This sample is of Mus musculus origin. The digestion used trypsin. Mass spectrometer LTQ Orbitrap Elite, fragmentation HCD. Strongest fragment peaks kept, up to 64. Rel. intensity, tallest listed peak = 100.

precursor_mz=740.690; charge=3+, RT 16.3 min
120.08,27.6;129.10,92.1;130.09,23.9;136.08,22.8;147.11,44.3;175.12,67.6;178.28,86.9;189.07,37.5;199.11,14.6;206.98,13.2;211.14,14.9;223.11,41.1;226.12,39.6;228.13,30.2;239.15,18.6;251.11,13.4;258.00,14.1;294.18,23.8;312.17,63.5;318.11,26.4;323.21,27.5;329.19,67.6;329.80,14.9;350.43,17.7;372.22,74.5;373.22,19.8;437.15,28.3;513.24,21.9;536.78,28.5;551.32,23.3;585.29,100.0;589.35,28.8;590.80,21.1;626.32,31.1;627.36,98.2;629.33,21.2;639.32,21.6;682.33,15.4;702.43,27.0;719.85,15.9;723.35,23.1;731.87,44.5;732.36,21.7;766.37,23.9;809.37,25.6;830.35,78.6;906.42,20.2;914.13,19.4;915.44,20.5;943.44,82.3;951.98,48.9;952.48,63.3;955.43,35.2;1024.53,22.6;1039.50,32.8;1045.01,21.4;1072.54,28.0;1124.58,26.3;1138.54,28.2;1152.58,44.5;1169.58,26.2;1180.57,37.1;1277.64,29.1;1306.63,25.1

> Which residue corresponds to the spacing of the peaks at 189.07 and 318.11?
Taking the difference yields 129.04, in agreement with glutamate (E), residue mass 129.04.

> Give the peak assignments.
120.08,imm(F)
129.10,y1-H2O
130.09,y1-NH3
147.11,y1
189.07,b2
318.11,b3
323.21,internal-PPK
372.22,y3
373.22,internal-PKF
437.15,internal-FC(cam)E
513.24,internal-PSGRD
590.80,y9++
626.32,internal-PSGRDL
639.32,y10++
809.37,internal-PKFC(cam)EF
830.35,b8
943.44,b9
951.98,y16++
952.48,y16++ M+1
955.43,y7
1045.01,y18++
1180.57,y9
1277.64,y10

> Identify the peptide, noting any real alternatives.
MGEPSGRDLPPKFC(cam)EFPQK, probability 99%

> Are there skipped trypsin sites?
Number missed: 2, directly after R7 and K12.